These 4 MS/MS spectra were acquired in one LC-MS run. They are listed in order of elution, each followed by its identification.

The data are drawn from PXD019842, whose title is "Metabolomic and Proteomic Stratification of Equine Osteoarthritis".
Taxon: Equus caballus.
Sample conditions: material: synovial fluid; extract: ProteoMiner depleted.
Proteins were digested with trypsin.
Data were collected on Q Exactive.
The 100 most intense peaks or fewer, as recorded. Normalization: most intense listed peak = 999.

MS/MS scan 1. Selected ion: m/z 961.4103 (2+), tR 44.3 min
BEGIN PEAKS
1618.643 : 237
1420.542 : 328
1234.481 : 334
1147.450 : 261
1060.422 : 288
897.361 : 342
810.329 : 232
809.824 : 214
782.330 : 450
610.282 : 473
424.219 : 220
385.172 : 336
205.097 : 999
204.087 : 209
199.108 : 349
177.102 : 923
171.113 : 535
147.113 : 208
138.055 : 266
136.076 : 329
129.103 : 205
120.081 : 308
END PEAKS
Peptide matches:
  GFVPTGESSYDGDGENYK [very strong]
Species: Equus caballus
Interpreted peaks:
205.097: b2
177.102: a2
171.113: PT-CO internal
610.282: y5
782.330: y7
199.108: PT internal
897.361: y8
385.172: PTGE internal
1234.481: y11
136.076: imm. Y
1420.542: y13
120.081: imm. F
1060.422: y9
1147.450: y10
1618.643: y15
810.329: y15 2+ isotope
424.219: y3
809.824: y15 2+
147.113: y1
129.103: y1-H2O

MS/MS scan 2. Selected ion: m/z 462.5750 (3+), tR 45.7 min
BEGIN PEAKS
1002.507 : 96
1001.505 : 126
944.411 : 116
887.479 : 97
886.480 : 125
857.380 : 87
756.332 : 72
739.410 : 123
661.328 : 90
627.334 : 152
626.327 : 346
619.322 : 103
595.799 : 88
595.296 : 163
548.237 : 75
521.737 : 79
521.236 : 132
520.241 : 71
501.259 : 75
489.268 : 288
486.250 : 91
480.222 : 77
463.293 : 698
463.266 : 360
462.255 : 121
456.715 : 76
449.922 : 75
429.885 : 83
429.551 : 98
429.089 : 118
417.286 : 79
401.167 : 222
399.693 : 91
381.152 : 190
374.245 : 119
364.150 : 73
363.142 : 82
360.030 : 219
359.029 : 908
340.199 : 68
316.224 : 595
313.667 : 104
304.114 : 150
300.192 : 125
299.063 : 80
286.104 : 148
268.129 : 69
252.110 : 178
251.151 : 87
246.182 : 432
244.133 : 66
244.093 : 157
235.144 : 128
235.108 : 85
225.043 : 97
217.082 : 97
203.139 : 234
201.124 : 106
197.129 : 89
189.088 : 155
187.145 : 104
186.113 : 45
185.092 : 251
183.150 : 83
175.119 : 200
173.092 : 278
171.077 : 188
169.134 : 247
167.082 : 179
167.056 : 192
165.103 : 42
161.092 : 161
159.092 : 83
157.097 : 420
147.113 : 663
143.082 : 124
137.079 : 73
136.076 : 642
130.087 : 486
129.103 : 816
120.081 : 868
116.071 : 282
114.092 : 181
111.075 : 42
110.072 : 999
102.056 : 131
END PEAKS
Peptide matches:
  VPSTDFLHNEVK [very strong]
Species: Equus caballus
Interpreted peaks:
110.072: imm. H
120.081: imm. F
129.103: y1-H2O
147.113: y1
130.087: y1-NH3
246.182: y2
626.327: y5
489.268: y4
169.134: a2
401.167: PSTD internal
381.152: HNE internal
595.296: y10 2+
627.334: y5 isotope
304.114: STD internal
286.104: STD-H2O internal
102.056: imm. E
1001.505: y8
886.480: y7
739.410: y6
313.667: y5 2+
429.551: y11 3+
887.479: y7 isotope
1002.507: y8 isotope
197.129: b2
595.799: y10 2+ isotope
429.885: y11 3+ isotope
363.142: HNE-H2O internal
480.222: HNEV internal
501.259: y8 2+
548.237: PSTDF internal
364.150: TDF internal
111.075: imm. H isotope

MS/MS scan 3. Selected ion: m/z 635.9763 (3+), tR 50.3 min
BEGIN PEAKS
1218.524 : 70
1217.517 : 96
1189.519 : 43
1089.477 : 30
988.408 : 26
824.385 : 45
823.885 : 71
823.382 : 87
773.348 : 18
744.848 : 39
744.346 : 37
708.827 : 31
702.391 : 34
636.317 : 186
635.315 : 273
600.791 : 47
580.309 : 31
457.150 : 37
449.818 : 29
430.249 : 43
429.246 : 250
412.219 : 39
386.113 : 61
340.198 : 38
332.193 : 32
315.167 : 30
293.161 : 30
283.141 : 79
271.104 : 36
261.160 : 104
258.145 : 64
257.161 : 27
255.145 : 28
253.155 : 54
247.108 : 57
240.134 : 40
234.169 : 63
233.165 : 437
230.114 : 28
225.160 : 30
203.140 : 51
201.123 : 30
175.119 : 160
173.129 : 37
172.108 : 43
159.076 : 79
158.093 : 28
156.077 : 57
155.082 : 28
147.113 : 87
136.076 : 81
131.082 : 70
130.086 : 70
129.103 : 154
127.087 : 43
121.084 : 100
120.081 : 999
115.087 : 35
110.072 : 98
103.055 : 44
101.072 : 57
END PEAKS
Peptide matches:
  FLSAATDGNRWEEPGQK [strong]
Species: Equus caballus
Interpreted peaks:
120.081: imm. F
233.165: a2
429.246: y4
129.103: y1-H2O
261.160: b2
121.084: imm. F isotope
147.113: y1
823.382: y15 2+
159.076: SA internal
283.141: PGQ internal
823.885: y15 2+ isotope
130.086: y1-NH3
131.082: SA-CO internal
258.145: y2-NH3
234.169: a2 isotope
101.072: imm. Q
600.791: y10 2+
824.385: y15 2+ 2nd isotope
430.249: y4 isotope
127.087: PG-CO internal
412.219: y4-NH3
744.848: y13 2+ isotope
744.346: y13 2+
173.129: LS-CO internal
332.193: y3
708.827: y12 2+
201.123: LS internal
315.167: y3-NH3
230.114: SAA internal
155.082: PG internal
257.161: y2-H2O

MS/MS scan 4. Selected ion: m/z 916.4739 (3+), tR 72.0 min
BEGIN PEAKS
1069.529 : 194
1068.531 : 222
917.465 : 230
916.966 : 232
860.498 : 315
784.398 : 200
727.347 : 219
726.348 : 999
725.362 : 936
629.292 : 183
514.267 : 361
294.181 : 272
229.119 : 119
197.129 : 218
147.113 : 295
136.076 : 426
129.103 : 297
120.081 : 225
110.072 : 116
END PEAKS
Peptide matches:
  VPTAIHQLYLDSNNIETIPNGYFK [strong]
Species: Equus caballus
Interpreted peaks:
725.362: y6
136.076: imm. Y
514.267: y4
860.498: b8
129.103: y1-H2O
147.113: y1
294.181: y2
120.081: imm. F
1068.531: y9
197.129: b2
1069.529: y9 isotope
229.119: LD internal
110.072: imm. H